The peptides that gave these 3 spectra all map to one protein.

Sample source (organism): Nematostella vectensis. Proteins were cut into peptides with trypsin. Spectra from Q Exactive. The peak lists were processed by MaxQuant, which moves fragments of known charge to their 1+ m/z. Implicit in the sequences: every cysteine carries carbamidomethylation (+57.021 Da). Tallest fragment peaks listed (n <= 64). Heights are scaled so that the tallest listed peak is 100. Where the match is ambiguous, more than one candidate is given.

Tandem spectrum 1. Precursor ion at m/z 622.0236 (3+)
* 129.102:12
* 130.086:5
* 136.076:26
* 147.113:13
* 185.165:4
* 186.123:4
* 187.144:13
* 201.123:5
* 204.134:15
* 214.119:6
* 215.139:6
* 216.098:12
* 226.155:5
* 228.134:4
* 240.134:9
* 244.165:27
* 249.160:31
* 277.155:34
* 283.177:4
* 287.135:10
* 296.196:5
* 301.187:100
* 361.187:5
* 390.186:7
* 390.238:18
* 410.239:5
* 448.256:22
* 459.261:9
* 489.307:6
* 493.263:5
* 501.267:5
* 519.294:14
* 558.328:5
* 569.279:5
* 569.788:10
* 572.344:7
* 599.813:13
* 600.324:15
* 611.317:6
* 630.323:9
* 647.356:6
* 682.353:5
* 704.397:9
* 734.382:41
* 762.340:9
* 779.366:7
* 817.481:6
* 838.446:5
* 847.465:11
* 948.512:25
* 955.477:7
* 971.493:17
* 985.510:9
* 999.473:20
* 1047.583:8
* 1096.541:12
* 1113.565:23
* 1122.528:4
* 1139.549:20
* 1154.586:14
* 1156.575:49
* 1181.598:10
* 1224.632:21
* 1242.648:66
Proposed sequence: LYLVQSLVTLSQAFPGK
Chance of being right: 99%
Interpreted peaks:
129.102 y1-H2O
130.086 y1-NH3
136.076 immonium Y
147.113 y1
186.123 y2-H2O
187.144 int(TL-CO)
201.123 int(SL)
204.134 y2
215.139 int(TL)
216.098 int(QS)
228.134 int(VQ)
249.160 a2
277.155 b2
283.177 y3-H2O
287.135 int(SQA)
301.187 y3
390.238 b3
448.256 y4
489.307 b4
519.294 y5
630.323 y6-NH3
647.356 y6
704.397 b6
734.382 y7
817.481 b7
847.465 y8
948.512 y9
1047.583 y10

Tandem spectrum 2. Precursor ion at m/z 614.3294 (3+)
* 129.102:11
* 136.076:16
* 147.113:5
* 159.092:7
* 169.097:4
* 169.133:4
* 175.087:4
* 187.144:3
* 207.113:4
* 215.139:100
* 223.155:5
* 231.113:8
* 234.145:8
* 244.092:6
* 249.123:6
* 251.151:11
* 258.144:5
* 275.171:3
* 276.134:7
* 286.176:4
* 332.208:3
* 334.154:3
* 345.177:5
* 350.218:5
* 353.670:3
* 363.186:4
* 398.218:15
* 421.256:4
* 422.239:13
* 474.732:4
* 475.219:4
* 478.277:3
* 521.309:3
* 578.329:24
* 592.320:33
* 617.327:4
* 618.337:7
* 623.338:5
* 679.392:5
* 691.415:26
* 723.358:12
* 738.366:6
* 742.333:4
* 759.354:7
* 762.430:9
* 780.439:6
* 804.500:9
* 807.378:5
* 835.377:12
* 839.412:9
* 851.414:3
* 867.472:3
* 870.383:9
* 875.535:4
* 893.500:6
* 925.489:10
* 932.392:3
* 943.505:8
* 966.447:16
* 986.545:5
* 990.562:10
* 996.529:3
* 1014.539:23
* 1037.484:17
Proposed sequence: HIVAGNMQDAILGVFQK
Chance of being right: 99%
Interpreted peaks:
129.102 y1-H2O
147.113 y1
223.155 a2
251.151 b2
258.144 y2-NH3
275.171 y2
332.208 b3-H2O
350.218 b3
353.670 b7-NH3++
421.256 b4
422.239 y3
478.277 b5
521.309 y4
578.329 y5
592.320 b6
691.415 y6
723.358 b7
804.500 y7
851.414 b8
875.535 y8
966.447 b9
990.562 y9
1037.484 b10

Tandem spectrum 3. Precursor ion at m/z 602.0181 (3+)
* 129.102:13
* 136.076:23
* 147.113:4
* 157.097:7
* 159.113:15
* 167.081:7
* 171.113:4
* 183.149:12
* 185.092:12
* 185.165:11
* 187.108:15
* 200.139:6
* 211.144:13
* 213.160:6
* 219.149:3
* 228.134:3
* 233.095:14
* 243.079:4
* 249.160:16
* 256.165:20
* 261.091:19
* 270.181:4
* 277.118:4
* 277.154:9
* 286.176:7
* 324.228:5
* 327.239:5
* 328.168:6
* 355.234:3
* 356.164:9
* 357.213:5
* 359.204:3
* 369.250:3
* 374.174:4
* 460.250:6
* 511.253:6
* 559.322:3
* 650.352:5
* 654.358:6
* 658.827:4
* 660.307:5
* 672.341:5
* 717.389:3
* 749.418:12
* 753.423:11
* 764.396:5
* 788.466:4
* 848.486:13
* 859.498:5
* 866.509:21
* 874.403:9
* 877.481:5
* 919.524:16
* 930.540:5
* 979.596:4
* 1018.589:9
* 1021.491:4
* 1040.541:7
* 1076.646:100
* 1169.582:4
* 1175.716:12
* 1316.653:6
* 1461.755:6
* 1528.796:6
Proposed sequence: EMIVGVVPILVDHLAAK
Chance of being right: 99%
Interpreted peaks:
129.102 y1-H2O
147.113 y1
200.139 y2-H2O
233.095 a2
243.079 b2-H2O
256.165 int(VGV)
261.091 b2
270.181 int(IVG)
324.228 int(PIL)
355.234 int(VGVV)
356.164 b3-H2O
369.250 int(IVGV)
374.174 b3
654.358 y6
753.423 y7
866.509 y8
979.596 y9
1076.646 y10
1175.716 y11

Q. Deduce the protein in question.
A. Exportin-2 (NEMVEDRAFT_v1g185581, A7S4K7).

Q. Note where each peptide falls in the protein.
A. EMIVGVVPILVDHLAAK (456-472), HIVAGNMQDAILGVFQK (676-692), LYLVQSLVTLSQAFPGK (881-897).

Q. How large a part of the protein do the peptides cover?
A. Coverage = 51/926 residues = 6%.